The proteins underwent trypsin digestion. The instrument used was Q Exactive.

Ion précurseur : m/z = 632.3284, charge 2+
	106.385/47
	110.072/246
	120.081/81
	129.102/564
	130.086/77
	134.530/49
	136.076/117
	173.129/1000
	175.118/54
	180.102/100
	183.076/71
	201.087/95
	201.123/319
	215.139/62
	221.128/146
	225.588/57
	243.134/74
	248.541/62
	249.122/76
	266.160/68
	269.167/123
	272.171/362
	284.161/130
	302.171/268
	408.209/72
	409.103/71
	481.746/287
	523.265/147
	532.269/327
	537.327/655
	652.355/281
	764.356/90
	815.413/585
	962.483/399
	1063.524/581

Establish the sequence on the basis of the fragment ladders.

Converting the precursor at m/z 632.3284 (2+) to neutral mass gives 1262.642 Da.

y series read C-terminus first; origin at water plus a proton (19.018):
y1 175.118: +156.100 = R
y2 272.171: +97.053 = P
y4 537.327: +265.156 = possibly H + K (order not shown)
y5 652.355: +115.028 = D
y6 815.413: +163.058 = Y
y7 962.483: +147.070 = F
y8 1063.524: +101.041 = T
What remains between the final y ion and the whole peptide (MH+)? 200.13 = possibly L/I + S, or T + V (order not shown)

The b ions, taken from the N-terminus, build up from a proton (1.007):
b2 201.123: +200.116 = possibly L/I + S, or T + V (order not shown)
b3 302.171: +101.048 = T

Reading, N- to C-terminus: <gap 200.116>TFYD<gap 265.156>PR (unresolved stretches are given as masses).

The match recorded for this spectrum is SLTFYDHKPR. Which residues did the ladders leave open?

SL weighs 200.116, for the gap of 200.116.
HK weighs 265.154, for the gap of 265.156.
Calculated mass 1262.641 Da; observed 1262.642 Da.

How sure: confident
Ion assignments: 173.13 is a2 | 537.33 is y4 | 815.41 is y6 | 1063.52 is y8 | 962.48 is y7 | 272.17 is y2 | 532.27 is y8(2+) | 201.12 is b2 | 481.75 is y7(2+) | 652.36 is y5 | 302.17 is b3 | 110.07 is immonium H | 523.27 is y8-H2O(2+) | 221.13 is TF-CO internal | 284.16 is b3-H2O | 136.08 is immonium Y | 120.08 is immonium F | 249.12 is TF internal | 408.21 is y6(2+) | 266.16 is HK internal | 215.14 is LT internal | 175.12 is y1